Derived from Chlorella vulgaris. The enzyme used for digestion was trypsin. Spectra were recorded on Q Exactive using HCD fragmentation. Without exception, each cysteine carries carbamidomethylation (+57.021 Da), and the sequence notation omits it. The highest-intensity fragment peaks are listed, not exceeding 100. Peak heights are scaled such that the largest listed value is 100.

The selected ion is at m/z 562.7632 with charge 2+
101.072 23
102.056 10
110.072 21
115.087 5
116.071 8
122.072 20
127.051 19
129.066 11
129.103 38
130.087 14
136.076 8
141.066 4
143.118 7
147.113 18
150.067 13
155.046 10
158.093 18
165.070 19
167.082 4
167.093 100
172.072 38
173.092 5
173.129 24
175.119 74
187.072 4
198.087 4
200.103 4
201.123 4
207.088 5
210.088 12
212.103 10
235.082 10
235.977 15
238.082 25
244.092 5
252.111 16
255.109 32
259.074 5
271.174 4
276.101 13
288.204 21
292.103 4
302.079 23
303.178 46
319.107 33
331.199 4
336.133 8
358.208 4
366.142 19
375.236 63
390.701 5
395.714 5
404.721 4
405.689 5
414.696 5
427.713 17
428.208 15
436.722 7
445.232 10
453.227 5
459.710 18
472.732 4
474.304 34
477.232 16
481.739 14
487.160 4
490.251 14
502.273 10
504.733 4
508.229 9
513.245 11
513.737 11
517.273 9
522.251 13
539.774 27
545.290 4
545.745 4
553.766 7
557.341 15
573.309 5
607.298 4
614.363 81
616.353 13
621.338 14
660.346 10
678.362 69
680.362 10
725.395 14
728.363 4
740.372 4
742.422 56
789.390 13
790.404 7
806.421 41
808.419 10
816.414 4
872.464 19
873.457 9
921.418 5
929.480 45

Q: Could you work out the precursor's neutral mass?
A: Subtract 1.00728 from the m/z and multiply the result by 2: 1123.512 Da.

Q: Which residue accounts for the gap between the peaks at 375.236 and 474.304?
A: The observed gap, 99.068, agrees with the residue mass of valine (V), 99.068.

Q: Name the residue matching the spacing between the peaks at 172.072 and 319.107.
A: Observed difference: 147.035. Matching residue: methionine (M) with oxidation. Residue mass: 147.035.

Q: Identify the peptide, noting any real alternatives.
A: GNM(ox)QGM(ox)VSIR
ID confidence: confident, 99%

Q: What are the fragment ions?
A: {"175.119": "y1", "288.204": "y2", "375.236": "y3", "474.304": "y4", "621.338": "y5", "678.362": "y6", "806.421": "y7", "477.232": "y8^2", "172.072": "b2", "319.107": "b3", "158.093": "y1-17", "271.174": "y2-17", "358.208": "y3-17", "557.341": "y5-64", "614.363": "y6-64", "660.346": "y6-18", "742.422": "y7-64", "789.390": "y7-17", "445.232": "y8-64^2", "155.046": "b2-17", "255.109": "b3-64", "302.079": "b3-17", "487.160": "b5-17", "101.072": "imm Q"}

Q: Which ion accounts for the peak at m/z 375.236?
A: Peak at m/z 375.236, assigned y3: the last 3 residues (SIR), charge 1+.

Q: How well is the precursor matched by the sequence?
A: Calculation gives m/z 562.7630, hence an error of +0.4 ppm.

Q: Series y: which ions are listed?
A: y1, y2, y3, y4, y5, y6, y7 and y8.